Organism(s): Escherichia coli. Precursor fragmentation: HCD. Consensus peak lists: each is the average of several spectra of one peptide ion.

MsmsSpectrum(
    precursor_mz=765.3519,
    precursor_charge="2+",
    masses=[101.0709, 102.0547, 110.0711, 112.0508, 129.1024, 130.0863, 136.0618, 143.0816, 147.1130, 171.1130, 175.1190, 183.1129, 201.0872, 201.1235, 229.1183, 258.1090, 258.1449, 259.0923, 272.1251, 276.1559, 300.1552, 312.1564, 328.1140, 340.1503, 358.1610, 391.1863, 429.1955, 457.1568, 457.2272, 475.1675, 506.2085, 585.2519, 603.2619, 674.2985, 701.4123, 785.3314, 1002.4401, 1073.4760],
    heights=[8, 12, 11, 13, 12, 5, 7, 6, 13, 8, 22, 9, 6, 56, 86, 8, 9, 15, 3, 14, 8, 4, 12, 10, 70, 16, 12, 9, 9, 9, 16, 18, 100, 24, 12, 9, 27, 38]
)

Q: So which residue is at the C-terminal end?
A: Lysine, K.

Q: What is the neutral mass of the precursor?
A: M = (m/z − 1.00728) × 2 = 1528.689 Da.

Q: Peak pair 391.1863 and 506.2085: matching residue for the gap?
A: The spacing of 115.0222 matches asparagine (N) with deamidation, whose residue mass is 115.0269.

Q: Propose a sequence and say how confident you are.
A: VEEVAAEQAPN[Deamidated]DEK (prob. 0.99)

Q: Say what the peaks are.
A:
101.0709 imm Q
102.0547 imm E
129.1024 y1-H2O
130.0863 y1-NH3
143.0816 internal AA
147.1130 y1
171.1130 internal VA
201.0872 internal AE
201.1235 a2
229.1183 b2
258.1090 internal EQ
258.1449 y2-H2O
259.0923 internal EE
272.1251 internal AAE
276.1559 y2
300.1552 internal EVA
328.1140 internal PN[Deamidated]D
340.1503 b3-H2O
358.1610 b3
391.1863 y3
429.1955 internal EEVA
457.1568 internal PN[Deamidated]DE
457.2272 b4
506.2085 y4
585.2519 y5-H2O
603.2619 y5
674.2985 y6
785.3314 y7-NH3
1002.4401 y9
1073.4760 y10

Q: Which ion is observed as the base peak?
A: m/z 603.2619 is labelled y5, which refers to the last 5 residues (PNDEK), charge 1+.